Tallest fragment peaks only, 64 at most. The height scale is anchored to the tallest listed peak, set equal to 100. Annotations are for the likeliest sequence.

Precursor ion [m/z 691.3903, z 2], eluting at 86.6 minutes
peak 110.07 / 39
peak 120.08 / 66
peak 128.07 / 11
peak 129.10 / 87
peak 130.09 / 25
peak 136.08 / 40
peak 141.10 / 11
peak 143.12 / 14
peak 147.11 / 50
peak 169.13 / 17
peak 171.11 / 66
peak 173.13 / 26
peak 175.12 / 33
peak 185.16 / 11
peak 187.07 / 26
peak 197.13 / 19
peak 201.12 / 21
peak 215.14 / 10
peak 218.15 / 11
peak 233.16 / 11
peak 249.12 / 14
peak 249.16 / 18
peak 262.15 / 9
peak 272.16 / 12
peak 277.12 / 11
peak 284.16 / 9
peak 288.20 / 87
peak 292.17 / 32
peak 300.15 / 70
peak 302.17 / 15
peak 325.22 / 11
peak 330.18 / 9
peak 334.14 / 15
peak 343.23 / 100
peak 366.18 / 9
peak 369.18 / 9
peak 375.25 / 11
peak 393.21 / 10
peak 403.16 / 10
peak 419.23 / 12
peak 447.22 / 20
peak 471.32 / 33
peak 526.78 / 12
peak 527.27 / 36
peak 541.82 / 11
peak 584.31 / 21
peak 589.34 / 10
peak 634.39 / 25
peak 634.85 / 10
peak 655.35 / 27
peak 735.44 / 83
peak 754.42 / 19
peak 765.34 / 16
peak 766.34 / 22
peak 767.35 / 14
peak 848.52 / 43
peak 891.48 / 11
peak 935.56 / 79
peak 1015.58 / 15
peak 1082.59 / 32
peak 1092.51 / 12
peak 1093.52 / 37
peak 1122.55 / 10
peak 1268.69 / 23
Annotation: 147.11 y1; 343.23 y3; 634.39 y5; 735.44 y6; 848.52 y7; 935.56 y8; 541.82 y9²⁺; 1268.69 y11; 634.85 y11²⁺; 171.11 b2; 300.15 b3; 447.22 b4; 129.10 y1-H2O; 130.09 y1-NH3; 325.22 y3-H2O; 143.12 a2; 272.16 a3; 419.23 a4; 169.13 internal-PV-CO; 173.13 internal-SI-CO; 187.07 internal-GE; 197.13 internal-PV; 201.12 internal-SI; 215.14 internal-IT; 249.12 internal-EF-CO; 277.12 internal-EF; 284.16 internal-SIT-H2O; 292.17 internal-YK; 302.17 internal-SIT; 393.21 internal-TYK; 120.08 immonium F; 136.08 immonium Y
Possible sequences:
1. LGEFSITYKPVK, very strong, 99%
Modified residues: none | Molecular formula: C66H104N14O18 | Monoisotopic mass: 1380.7653 Da | Error: +0.5 ppm | Explained intensity: 63% | Bond coverage: 9 of 11 | Source protein: Small ribosomal subunit protein uS19 (Rps15, P62843) | Position in protein: 116-127 | Observed mass: 1380.766 Da | Residues whose order the peaks leave open: Y8-K9, P10-V11

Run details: The sample is from Mus musculus. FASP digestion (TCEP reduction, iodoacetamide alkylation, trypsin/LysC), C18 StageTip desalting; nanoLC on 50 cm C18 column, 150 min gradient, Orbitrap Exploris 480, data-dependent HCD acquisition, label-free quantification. Peptides were generated by digestion with trypsin. Instrument and fragmentation method: Orbitrap Exploris 480, HCD.